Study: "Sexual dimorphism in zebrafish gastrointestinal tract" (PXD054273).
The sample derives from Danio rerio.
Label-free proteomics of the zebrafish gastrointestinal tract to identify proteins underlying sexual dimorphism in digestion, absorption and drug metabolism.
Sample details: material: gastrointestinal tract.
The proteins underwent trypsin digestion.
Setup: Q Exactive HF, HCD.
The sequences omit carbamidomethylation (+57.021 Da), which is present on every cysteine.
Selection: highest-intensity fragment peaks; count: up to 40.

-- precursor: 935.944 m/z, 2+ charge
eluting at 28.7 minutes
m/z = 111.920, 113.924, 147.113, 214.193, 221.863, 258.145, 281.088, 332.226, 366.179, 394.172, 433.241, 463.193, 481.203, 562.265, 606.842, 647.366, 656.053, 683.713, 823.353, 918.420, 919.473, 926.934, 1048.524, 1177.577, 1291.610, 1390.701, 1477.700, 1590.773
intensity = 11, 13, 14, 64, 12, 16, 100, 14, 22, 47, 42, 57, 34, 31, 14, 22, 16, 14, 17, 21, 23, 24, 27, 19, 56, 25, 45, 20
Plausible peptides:
  [+27.9949]-HDLSVNEEGSQTISAQK (confidence 0.90)
Mods: formylation on the N-terminus; Calculated mass: 1869.8704 Da; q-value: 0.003; Source protein: Elastase 3 like isoform X1 (ela3l, A0A8M9QDY3); Protein positions: 88-104; Residues the ladder does not order: H1-D2, G9-Q11, T12-I13, S14-Q16
Assignments: b2 = 281.088; b4-18 = 463.193; y12 = 1291.610; b3 = 394.172; y14 = 1477.700; y4 = 433.241; b4 = 481.203; b5-18 = 562.265; y10 = 1048.524; y13 = 1390.701; p-18^2 = 926.934; y9 = 919.473; a3 = 366.179; y6 = 647.366; y15 = 1590.773; y11 = 1177.577; b7 = 823.353; y2-17 = 258.145; y1 = 147.113